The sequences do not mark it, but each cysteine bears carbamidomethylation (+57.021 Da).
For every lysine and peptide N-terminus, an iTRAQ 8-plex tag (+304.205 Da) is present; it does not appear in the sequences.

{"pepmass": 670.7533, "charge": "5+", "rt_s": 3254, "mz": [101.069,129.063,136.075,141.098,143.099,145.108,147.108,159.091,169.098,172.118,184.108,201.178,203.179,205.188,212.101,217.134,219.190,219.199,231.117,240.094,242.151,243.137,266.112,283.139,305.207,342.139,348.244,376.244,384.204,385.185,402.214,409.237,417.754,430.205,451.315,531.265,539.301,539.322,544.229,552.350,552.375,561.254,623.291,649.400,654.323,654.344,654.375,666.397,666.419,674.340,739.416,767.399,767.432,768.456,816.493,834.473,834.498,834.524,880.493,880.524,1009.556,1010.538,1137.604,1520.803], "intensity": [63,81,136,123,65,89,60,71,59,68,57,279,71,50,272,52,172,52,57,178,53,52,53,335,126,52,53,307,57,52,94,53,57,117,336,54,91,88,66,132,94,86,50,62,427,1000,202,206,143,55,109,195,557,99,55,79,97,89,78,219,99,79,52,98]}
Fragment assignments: 136.075: immonium Y | 376.244: b1 | 409.237: y5-NH3^2+ | 417.754: y5^2+ | 451.315: y1 | 539.322: b2 | 552.375: y2 | 561.254: int PNAFM | 654.344: b3 | 666.419: y3 | 674.340: int PNAFML | 767.432: b4 | 816.493: y5-H2O | 834.498: y5 | 880.493: b5 | 1009.556: b6 | 1137.604: b7 | 1520.803: b11
ID: AYDLLEQTPNAFMLQQFSNPANTK (near certain)
Formula: C136[13C]14H233N37[15N]2O45S
Mass error: +0.8 ppm
Bonds covered: 12 of 23
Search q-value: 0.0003
Neutral mass: 3348.730 Da

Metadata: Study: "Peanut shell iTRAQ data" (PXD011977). The origin of the sample is Arachis hypogaea. Sample conditions: run type: fraction series; material: shell; extract: high-pH reversed-phase peptide fraction; itraq channels: mixed treatment conditions. Peptides were produced with trypsin as the protease. What were the spectra measured on? TripleTOF 5600.